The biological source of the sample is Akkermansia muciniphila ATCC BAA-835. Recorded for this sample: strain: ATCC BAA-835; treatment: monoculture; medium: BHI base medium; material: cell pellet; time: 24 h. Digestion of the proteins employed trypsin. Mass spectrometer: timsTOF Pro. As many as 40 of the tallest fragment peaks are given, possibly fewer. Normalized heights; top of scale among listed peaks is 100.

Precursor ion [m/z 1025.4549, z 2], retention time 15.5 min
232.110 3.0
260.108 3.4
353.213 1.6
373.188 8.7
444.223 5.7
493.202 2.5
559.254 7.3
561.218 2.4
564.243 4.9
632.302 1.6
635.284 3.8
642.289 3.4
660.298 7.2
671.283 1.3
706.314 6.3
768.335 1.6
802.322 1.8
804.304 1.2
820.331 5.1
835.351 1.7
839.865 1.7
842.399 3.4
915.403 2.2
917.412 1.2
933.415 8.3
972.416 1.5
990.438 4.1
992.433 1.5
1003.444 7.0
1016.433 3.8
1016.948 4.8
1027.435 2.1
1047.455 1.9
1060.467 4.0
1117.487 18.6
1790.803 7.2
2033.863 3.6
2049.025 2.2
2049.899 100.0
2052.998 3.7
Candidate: C[Carbamidomethyl]VIADTC[Carbamidomethyl]IGGPAEAAAC[Carbamidomethyl]ADK
Certainty: confident
Share of listed intensity explained: 89% | Bonds covered: 14 of 19 | Species: Akkermansia muciniphila | Measured neutral mass: 2048.895 Da
Fragment matches:
y(4): 493.202
y(5): 564.243
y(6): 635.284
y(7): 706.314
y(8): 835.351
y(10): 1003.444
y(11): 1060.467
y(12): 1117.487
y(18): 1790.803
b(2): 260.108
b(3): 373.188
b(4): 444.223
b(5): 559.254
b(6): 660.298
b(7): 820.331
b(8): 933.415
b(9): 990.438
b(10): 1047.455
b(6)-H2O: 642.289
b(7)-H2O: 802.322
b(8)-H2O: 915.403
b(9)-H2O: 972.416
a(2): 232.110
a(6): 632.302
prec-H2O(2+): 1016.433
prec-NH3(2+): 1016.948
prec: 2049.899